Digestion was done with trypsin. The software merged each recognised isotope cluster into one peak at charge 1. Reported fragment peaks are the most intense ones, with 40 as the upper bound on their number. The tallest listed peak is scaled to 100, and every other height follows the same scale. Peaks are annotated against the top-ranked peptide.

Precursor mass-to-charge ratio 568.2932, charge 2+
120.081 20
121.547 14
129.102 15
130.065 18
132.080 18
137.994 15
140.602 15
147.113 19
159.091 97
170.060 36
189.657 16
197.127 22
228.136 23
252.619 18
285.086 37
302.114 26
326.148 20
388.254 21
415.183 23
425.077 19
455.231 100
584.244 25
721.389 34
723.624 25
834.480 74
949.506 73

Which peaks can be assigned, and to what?
147.113 y1 +K, 388.254 y3 +IQ, 721.389 y6 +DAF, 834.480 y7 +L, 949.506 y8 +D, 302.114 b2 +WD, 129.102 y1-H2O, 415.183 internal DLDA, 120.081 immonium F, 159.091 immonium W

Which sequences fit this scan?
WDLDAFIQK (0.99)

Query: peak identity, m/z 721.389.
Ion y6 is the peak at m/z 721.389: the last 6 residues (DAFIQK), charge 1+.

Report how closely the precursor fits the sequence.
By calculation the m/z is 568.2928, which means an error of +0.8 ppm.

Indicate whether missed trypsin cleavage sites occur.
None present.

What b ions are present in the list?
b2.